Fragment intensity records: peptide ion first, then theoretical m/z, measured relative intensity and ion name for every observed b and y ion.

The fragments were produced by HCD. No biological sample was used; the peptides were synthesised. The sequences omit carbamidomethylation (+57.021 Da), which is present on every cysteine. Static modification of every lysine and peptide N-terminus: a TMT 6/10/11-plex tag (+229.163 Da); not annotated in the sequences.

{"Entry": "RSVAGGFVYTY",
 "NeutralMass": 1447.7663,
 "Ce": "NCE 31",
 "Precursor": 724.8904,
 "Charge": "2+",
 "peaks": [[182.0812, 160, "y1"], [283.1288, 360, "y2"], [379.2296, 50, "b6++"], [386.2713, 20, "b1"], [446.1922, 40, "y3"], [452.7637, 569, "b7++"], [473.3033, 10, "b2"], [502.2979, 999, "b8++"], [572.3718, 10, "b3"], [583.8296, 729, "b9++"], [634.3535, 330, "b10++"], [700.4304, 20, "b5"], [757.4518, 90, "b6"], [904.5202, 420, "b7"], [1003.5886, 490, "b8"], [1166.6520, 190, "b9"], [1267.6996, 20, "b10"]]}

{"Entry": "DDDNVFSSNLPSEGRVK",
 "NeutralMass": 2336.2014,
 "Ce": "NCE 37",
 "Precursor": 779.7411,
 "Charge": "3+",
 "peaks": [[316.2263, 10, "y3++"], [344.7370, 509, "y4++"], [345.1971, 260, "b1"], [376.2757, 370, "y1"], [409.2583, 40, "y5++"], [452.7743, 20, "y6++"], [460.2241, 420, "b2"], [475.3441, 210, "y2"], [501.3007, 629, "y7++"], [557.8427, 180, "y8++"], [575.2510, 729, "b3"], [614.8642, 90, "y9++"], [631.4453, 10, "y3"], [658.3802, 120, "y10++"], [688.4667, 170, "y4"], [689.2939, 739, "b4"], [701.8962, 190, "y11++"], [775.4304, 290, "y12++"], [788.3624, 999, "b5"], [817.5093, 40, "y5"], [824.9647, 70, "y13++"], [881.9861, 260, "y14++"], [904.5413, 90, "y6"], [931.9395, 80, "b15++"], [935.4308, 270, "b6"], [939.4996, 140, "y15++"], [981.4738, 30, "b16++"], [997.0131, 80, "y16++"], [1001.5941, 879, "y7"], [1022.4628, 100, "b7"], [1109.4949, 70, "b8"], [1114.6782, 70, "y8"], [1223.5377, 230, "b9"], [1228.7211, 70, "y9"], [1315.7532, 50, "y10"], [1336.6218, 80, "b10"], [1402.7852, 90, "y11"], [1549.8535, 50, "y12"]]}

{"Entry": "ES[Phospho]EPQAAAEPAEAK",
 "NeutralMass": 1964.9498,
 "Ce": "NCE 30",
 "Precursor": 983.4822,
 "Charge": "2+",
 "peaks": [[359.2128, 330, "b1"], [376.2757, 340, "y1"], [447.3128, 410, "y2"], [526.2112, 160, "b2"], [576.3555, 110, "y3"], [647.3926, 30, "y4"], [655.2538, 290, "b3"], [744.4453, 999, "y5"], [873.4879, 200, "y6"], [880.3651, 70, "b5"], [944.5250, 809, "y7"], [951.4022, 110, "b6"], [1015.5621, 190, "y8"], [1022.4393, 110, "b7"], [1086.5992, 110, "y9"], [1093.4764, 60, "b8"], [1222.5190, 160, "b9"], [1311.7106, 430, "y11"], [1440.7532, 80, "y12"]]}

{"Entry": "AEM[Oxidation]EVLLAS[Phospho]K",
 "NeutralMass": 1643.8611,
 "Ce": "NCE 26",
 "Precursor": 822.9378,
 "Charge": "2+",
 "peaks": [[301.2073, 410, "b1"], [376.2757, 999, "y1"], [430.2499, 559, "b2"], [577.2853, 100, "b3"], [706.3279, 240, "b4"], [805.3963, 340, "b5"], [918.4804, 360, "b6"], [1031.5645, 280, "b7"], [1102.6016, 120, "b8"]]}

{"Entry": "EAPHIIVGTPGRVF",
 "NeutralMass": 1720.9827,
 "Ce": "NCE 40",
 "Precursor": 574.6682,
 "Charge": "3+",
 "peaks": [[332.6844, 999, "b4++"], [359.2128, 70, "b1"], [389.2265, 150, "b5++"], [430.2499, 559, "b2"], [445.7685, 20, "b6++"], [478.2773, 10, "y4"], [527.3027, 330, "b3"], [575.3300, 120, "y5"], [664.3616, 230, "b4"], [676.3777, 20, "y6"], [733.3992, 140, "y7"], [832.4676, 160, "y8"], [945.5516, 110, "y9"], [1058.6357, 20, "y10"]]}

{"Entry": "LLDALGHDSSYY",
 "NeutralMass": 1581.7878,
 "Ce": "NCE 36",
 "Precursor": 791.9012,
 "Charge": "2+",
 "peaks": [[182.0812, 20, "y1"], [343.2543, 140, "b1"], [345.1445, 40, "y2"], [456.3383, 90, "b2"], [475.2870, 170, "b7++"], [532.8005, 799, "b8++"], [571.3653, 659, "b3"], [576.3165, 230, "b9++"], [619.8326, 80, "b10++"], [642.4024, 500, "b4"], [701.3642, 10, "b11++"], [755.4865, 440, "b5"], [771.2944, 30, "y6"], [812.5079, 999, "b6"], [828.3159, 20, "y7"], [949.5668, 40, "b7"], [1064.5938, 40, "b8"]]}

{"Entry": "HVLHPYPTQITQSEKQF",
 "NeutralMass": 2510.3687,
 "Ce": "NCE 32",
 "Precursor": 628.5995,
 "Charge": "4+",
 "peaks": [[166.0863, 166, "y1"], [294.1448, 69, "y2"], [358.7239, 166, "b4++"], [367.2291, 42, "b1"], [392.2239, 42, "b8+++"], [407.2503, 55, "b5++"], [434.2423, 14, "y5++"], [434.9101, 14, "b9+++"], [466.2975, 69, "b2"], [488.7820, 402, "b6++"], [506.2873, 194, "b11+++"], [537.3083, 28, "b7++"], [548.9735, 14, "b12+++"], [577.9842, 28, "b13+++"], [579.3816, 97, "b3"], [587.8322, 222, "b8++"], [651.4027, 333, "y3"], [651.8615, 999, "b9++"], [669.3668, 14, "y9++"], [708.4035, 375, "b10++"], [716.4405, 361, "b4"], [740.0844, 69, "b15+++"], [758.9273, 83, "b11++"], [780.4453, 139, "y4"], [822.9566, 42, "b12++"], [866.4726, 28, "b13++"], [867.4774, 291, "y5"], [976.5566, 153, "b6"], [995.5359, 111, "y6"], [1096.5836, 42, "y7"]]}

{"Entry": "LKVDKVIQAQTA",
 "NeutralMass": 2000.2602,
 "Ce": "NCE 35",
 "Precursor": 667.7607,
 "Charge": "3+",
 "peaks": [[191.1026, 610, "y2"], [319.1612, 83, "y3"], [343.2543, 111, "b1"], [350.7597, 139, "b2++"], [400.2939, 111, "b3++"], [457.8074, 971, "b4++"], [636.4363, 250, "b5++"], [685.9706, 610, "b6++"], [700.5121, 28, "b2"], [742.5126, 610, "b7++"], [806.5419, 999, "b8++"], [830.0139, 55, "y11++"], [842.0604, 694, "b9++"], [906.0897, 444, "b10++"], [1087.6672, 83, "y8"]]}

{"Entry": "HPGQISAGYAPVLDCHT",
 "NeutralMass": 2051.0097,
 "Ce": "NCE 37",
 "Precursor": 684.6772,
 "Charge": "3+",
 "peaks": [[120.0655, 50, "y1"], [129.0659, 30, "y2++"], [257.1244, 180, "y2"], [261.1553, 70, "b3++"], [325.1846, 839, "b4++"], [367.2291, 999, "b1"], [381.7266, 230, "b5++"], [417.1551, 230, "y3"], [421.1973, 80, "y7++"], [425.2426, 350, "b6++"], [460.7612, 90, "b7++"], [489.2719, 460, "b8++"], [521.3033, 250, "b3"], [532.1820, 170, "y4"], [645.2661, 210, "y5"], [649.3619, 460, "b4"], [744.3345, 60, "y6"], [762.4460, 120, "b5"], [841.3873, 320, "y7"], [849.4780, 40, "b6"], [912.4244, 60, "y8"], [977.5366, 160, "b8"], [1132.5092, 30, "y10"], [1140.6000, 30, "b9"], [1211.6371, 90, "b10"]]}

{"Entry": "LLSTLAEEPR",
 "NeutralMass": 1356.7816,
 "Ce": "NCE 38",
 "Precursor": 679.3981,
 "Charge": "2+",
 "peaks": [[175.1190, 130, "y1"], [272.1717, 999, "y2"], [343.2543, 280, "b1"], [401.2143, 90, "y3"], [456.3383, 130, "b2"], [530.2569, 10, "y4"], [543.3704, 60, "b3"], [601.2940, 20, "y5"], [644.4180, 100, "b4"], [714.3781, 10, "y6"], [757.5021, 80, "b5"], [815.4258, 20, "y7"], [828.5392, 80, "b6"], [902.4578, 60, "y8"], [957.5818, 90, "b7"], [1015.5419, 60, "y9"], [1086.6244, 70, "b8"]]}

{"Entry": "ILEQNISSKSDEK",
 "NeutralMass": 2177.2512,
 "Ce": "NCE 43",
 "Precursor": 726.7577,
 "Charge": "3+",
 "peaks": [[343.2543, 999, "b1"], [376.2757, 410, "y1"], [456.3383, 440, "b2"], [505.3183, 529, "y2"], [532.8212, 30, "y5++"], [576.3373, 30, "y6++"], [585.3809, 430, "b3"], [619.8533, 70, "y7++"], [620.3453, 130, "y3"], [676.3953, 30, "y8++"], [707.3773, 210, "y4"], [713.4395, 240, "b4"], [733.4167, 30, "y9++"], [736.4479, 10, "b9++"], [779.9639, 10, "b10++"], [797.4460, 20, "y10++"], [827.4824, 260, "b5"], [837.4774, 40, "b11++"], [861.9673, 20, "y11++"], [918.5094, 30, "y12++"], [940.5665, 60, "b6"], [1027.5985, 30, "b7"], [1114.6306, 20, "b8"], [1151.6672, 30, "y6"], [1238.6992, 50, "y7"]]}

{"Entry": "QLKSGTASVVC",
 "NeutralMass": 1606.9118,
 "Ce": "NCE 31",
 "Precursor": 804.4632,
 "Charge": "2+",
 "peaks": [[179.0485, 130, "y1"], [278.1169, 100, "y2"], [358.2288, 50, "b1"], [471.3128, 20, "b2"], [486.8158, 10, "b5++"], [537.3396, 50, "b6++"], [572.8582, 140, "b7++"], [616.3741, 509, "b8++"], [665.9084, 889, "b9++"], [715.4426, 999, "b10++"], [828.5707, 20, "b3"], [1137.6135, 10, "y9"], [1144.7090, 10, "b7"], [1231.7411, 20, "b8"], [1250.6976, 10, "y10"], [1330.8094, 20, "b9"], [1429.8779, 10, "b10"]]}

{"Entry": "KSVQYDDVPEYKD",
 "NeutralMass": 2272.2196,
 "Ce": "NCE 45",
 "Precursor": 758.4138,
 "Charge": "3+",
 "peaks": [[294.2177, 130, "b1++"], [337.7337, 290, "b2++"], [387.2679, 310, "b3++"], [440.7343, 30, "y5++"], [451.2972, 519, "b4++"], [491.3027, 300, "y2"], [532.8289, 80, "b5++"], [587.4281, 250, "b1"], [590.3423, 430, "b6++"], [647.8558, 999, "b7++"], [654.3660, 450, "y3"], [674.4601, 180, "b2"], [697.3900, 30, "b8++"], [773.5286, 130, "b3"], [783.4086, 200, "y4"], [880.4614, 519, "y5"], [901.5871, 110, "b4"], [979.5298, 40, "y6"], [1064.6505, 20, "b5"], [1094.5568, 20, "y7"], [1179.6774, 70, "b6"], [1294.7043, 190, "b7"]]}

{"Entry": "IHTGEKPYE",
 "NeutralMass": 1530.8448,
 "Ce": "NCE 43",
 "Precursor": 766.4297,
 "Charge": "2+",
 "peaks": [[311.1237, 90, "y2"], [343.2543, 999, "b1"], [408.1765, 150, "y3"], [480.3132, 470, "b2"], [562.8450, 80, "b6++"], [581.3608, 130, "b3"], [595.3062, 40, "y8++"], [638.3823, 110, "b4"], [765.4344, 220, "y4"], [767.4249, 300, "b5"], [894.4770, 40, "y5"], [951.4985, 190, "y6"], [1052.5461, 160, "y7"], [1189.6051, 90, "y8"]]}